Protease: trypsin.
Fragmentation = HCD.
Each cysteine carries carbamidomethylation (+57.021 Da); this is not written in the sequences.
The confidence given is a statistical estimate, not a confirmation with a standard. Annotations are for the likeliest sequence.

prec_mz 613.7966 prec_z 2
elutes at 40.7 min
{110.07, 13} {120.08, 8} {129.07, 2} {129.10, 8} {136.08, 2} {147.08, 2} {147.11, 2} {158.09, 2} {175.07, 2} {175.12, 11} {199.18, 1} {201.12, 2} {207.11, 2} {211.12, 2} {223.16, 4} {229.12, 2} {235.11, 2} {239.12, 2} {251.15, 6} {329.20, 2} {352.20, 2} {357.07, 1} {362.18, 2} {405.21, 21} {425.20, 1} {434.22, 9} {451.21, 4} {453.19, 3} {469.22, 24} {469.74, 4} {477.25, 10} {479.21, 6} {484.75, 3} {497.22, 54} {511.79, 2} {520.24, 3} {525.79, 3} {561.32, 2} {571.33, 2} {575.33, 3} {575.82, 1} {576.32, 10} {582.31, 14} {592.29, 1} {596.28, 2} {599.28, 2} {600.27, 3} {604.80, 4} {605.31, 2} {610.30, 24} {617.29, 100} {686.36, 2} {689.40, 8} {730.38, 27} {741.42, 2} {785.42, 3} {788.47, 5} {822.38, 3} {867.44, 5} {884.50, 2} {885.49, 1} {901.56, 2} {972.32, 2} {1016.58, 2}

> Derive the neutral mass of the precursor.
That works out to 1225.579 Da: (m/z − 1.00728) × 2.

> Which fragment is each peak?
y1+ at 175.12; y3+ at 405.21; y4+ at 520.24; y5+ at 617.29; y6+ at 730.38; y7+ at 867.44; y7++ at 434.22; y8++ at 484.75; b4+ at 497.22; b5+ at 610.30; y1-NH3+ at 158.09; y5-H2O+ at 599.28; y5-NH3+ at 600.27; b4-H2O+ at 479.21; b5-H2O+ at 592.29; a4+ at 469.22; a5+ at 582.31; precursor-H2O++ at 604.80; int(TH-CO) at 211.12; int(HL-CO) at 223.16; int(TH) at 239.12; int(HL) at 251.15; int(THL) at 352.20; H immonium at 110.07; F immonium at 120.08

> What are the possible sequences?
[Gln->pyro-Glu]-QFTHLPDTER
Match probability: 99%

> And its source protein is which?
Protein Aster-C (GRAMD1C, Q8IYS0), residues 74 to 83.

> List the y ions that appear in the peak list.
y1, y3, y4, y5, y6, y7 and y8.

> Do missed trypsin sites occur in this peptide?
Missed cleavages: none.